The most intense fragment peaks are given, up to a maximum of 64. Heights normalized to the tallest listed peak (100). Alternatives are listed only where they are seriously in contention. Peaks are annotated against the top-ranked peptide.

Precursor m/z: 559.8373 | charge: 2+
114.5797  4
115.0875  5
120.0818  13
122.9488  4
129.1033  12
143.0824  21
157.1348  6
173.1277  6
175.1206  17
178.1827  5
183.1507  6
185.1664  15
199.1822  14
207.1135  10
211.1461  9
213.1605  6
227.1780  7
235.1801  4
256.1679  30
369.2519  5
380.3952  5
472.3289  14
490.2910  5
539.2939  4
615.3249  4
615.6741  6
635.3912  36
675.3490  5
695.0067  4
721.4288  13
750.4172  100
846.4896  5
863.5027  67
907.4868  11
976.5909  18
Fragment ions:
| m/z | ion |
|---|---|
| 115.0875 | a2 |
| 143.0824 | b2 |
| 175.1206 | y1 |
| 199.1822 | internal LL-CO |
| 227.1780 | internal LL |
| 256.1679 | b3 |
| 369.2519 | b4 |
| 472.3289 | y4 |
| 635.3912 | y5 |
| 750.4172 | y6 |
| 846.4896 | y7-NH3 |
| 863.5027 | y7 |
| 976.5909 | y8 |
Candidate: AALLDYALLR (confidence 99%)
Theoretical neutral mass: 1117.6495 Da
Precursor error: +9.4 ppm
Matched intensity: 69%
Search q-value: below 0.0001
From protein: Uncharacterized protein (DEACI_1542, A0A8S0W880)
Position in protein: 145-154
Protein's organism: Acididesulfobacillus acetoxydans
Precursor neutral mass: 1117.660 Da

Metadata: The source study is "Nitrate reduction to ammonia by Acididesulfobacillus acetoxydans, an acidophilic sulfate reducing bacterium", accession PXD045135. Species of origin: Acididesulfobacillus acetoxydans. Recorded for this sample: strain: DSM 29876; material: cells; medium: anoxic basal medium with glycerol and yeast extract; time: mid-exponential phase; treatment: nitrate as electron acceptor (20 mM nitrate). Cleaved with trypsin. Setup: Orbitrap Exploris 480, HCD.